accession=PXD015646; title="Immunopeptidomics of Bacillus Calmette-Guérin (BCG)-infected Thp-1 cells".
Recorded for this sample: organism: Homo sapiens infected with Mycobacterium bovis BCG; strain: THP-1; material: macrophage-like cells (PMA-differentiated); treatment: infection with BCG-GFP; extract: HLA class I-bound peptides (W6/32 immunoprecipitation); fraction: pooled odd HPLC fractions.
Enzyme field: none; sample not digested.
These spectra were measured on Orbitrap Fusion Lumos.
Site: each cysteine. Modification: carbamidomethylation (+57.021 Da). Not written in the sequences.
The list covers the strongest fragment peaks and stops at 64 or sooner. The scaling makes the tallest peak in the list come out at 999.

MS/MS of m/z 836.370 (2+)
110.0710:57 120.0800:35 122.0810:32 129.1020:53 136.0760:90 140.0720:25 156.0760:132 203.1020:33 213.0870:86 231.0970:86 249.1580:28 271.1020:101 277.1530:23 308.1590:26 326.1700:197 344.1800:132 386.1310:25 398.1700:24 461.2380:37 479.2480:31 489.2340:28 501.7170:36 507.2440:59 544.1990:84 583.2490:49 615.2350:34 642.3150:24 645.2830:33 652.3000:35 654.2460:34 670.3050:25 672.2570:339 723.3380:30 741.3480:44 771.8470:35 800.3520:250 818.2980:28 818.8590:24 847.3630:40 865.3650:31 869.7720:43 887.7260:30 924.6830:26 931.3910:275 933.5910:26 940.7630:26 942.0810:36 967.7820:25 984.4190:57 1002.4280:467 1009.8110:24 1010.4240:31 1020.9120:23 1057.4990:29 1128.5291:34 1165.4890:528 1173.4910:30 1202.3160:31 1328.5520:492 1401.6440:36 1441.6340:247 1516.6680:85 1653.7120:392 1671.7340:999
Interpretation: ETLYYAMKGAGTDDH
Certainty: 0.99
Modifications: none; Protein match: Annexin A5 (ANXA5, P08758); Residues: 253-267
Annotated peaks: 156.0760 (y1), 271.1020 (y2), 386.1310 (y3), 544.1990 (y5), 615.2350 (y6), 672.2570 (y7), 800.3520 (y8), 931.3910 (y9), 1002.4280 (y10), 501.7170 (y10(2+)), 1165.4890 (y11), 583.2490 (y11(2+)), 1328.5520 (y12), 1441.6340 (y13), 771.8470 (y14(2+)), 231.0970 (b2), 344.1800 (b3), 507.2440 (b4), 670.3050 (b5), 741.3480 (b6), 1057.4990 (b9), 1128.5291 (b10), 1401.6440 (b13), 1516.6680 (b14), 654.2460 (y7-18), 984.4190 (y10-18), 213.0870 (b2-18), 326.1700 (b3-18), 489.2340 (b4-18), 652.3000 (b5-18), 723.3380 (b6-18), 203.1020 (a2), 479.2480 (a4), 642.3150 (a5), 1671.7340 (p), 249.1580 (int(LY-28)), 277.1530 (int(LY)), 398.1700 (int(YYA)), 110.0710 (imm H), 136.0760 (imm Y)